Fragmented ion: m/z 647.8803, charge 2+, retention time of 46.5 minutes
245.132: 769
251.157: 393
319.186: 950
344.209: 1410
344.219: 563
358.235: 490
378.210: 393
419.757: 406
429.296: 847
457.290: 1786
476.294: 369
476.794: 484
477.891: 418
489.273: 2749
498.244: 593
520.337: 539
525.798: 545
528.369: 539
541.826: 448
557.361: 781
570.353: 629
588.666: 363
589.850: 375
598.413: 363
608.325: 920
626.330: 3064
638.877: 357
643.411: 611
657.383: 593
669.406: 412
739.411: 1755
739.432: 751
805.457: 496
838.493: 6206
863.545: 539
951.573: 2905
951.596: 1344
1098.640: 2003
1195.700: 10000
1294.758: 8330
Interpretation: VPFIVLHGIGDK
Est. probability: 0.99
Modifications: none; Mass error: +1.2 ppm; Matched intensity: 58%; Backbone bonds with an ion: 7 of 11; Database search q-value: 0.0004; Order not shown by the fragments: G8-K12
Fragment assignments:
y11+: 1195.700
y8+: 838.493
y6+: 626.330
y9+: 951.573
y5+: 489.273
y10+: 1098.640
b4+: 457.290
y7+: 739.411
y6-H2O+: 608.325
internal PF: 245.132
y11-NH3++: 589.850
y9++: 476.294
prec-H2O++: 638.877

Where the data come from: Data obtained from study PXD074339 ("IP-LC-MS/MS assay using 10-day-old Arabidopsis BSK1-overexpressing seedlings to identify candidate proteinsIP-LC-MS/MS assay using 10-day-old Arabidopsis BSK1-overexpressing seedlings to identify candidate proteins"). Sample source (organism): Arabidopsis thaliana. The sample: material: seedlings; time: 10 days; extract: anti-GFP immunoprecipitation. Protease for the digest: trypsin. Fragmentation by CID; spectra measured on timsTOF Pro.